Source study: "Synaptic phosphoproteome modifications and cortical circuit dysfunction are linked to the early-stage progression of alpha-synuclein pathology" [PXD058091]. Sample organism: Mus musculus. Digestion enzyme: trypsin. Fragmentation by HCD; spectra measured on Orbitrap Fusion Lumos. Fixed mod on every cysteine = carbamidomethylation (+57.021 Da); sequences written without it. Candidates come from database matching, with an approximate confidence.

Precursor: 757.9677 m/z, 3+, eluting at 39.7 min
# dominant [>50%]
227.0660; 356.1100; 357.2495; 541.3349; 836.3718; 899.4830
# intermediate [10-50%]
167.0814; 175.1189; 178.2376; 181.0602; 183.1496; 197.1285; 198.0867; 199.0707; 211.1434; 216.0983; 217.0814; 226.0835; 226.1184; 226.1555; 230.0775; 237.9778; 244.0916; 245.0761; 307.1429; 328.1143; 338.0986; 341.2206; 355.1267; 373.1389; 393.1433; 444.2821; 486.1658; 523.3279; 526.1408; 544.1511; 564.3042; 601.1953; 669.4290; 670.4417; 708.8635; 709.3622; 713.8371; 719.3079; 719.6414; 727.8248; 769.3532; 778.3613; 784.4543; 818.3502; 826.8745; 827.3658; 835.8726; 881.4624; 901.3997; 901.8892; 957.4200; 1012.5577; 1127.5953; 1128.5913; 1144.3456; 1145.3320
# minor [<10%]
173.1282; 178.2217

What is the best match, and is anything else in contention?
- QDEMDES(+79.97)DDDLDDKPSPIK (confidence 0.99)

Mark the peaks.
  183.1496 int(PI-CO)
  211.1434 int(PI)
  216.0983 a2
  217.0814 int(DE-CO)
  226.0835 b2-H2O
  226.1555 int(KP)
  227.0660 b2-NH3
  244.0916 b2
  245.0761 int(DE)
  355.1267 b3-H2O
  356.1100 b3-NH3
  357.2495 y3
  373.1389 b3
  444.2821 y4
  486.1658 b4-H2O
  523.3279 y5-H2O
  541.3349 y5
  564.3042 y10 2+
  601.1953 b5-H2O
  669.4290 y6
  713.8371 y13-H3PO4 2+
  778.3613 y14-H3PO4 2+
  784.4543 y7
  818.3502 y14-H2O 2+
  835.8726 y15-H3PO4 2+
  836.3718 y15-H3PO4 2+ isotope
  899.4830 y8
  901.3997 y16-H3PO4 2+
  1012.5577 y9
  1127.5953 y10
  1128.5913 y10 isotope

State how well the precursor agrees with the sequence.
m/z (calc) = 757.9664; error = +1.7 ppm.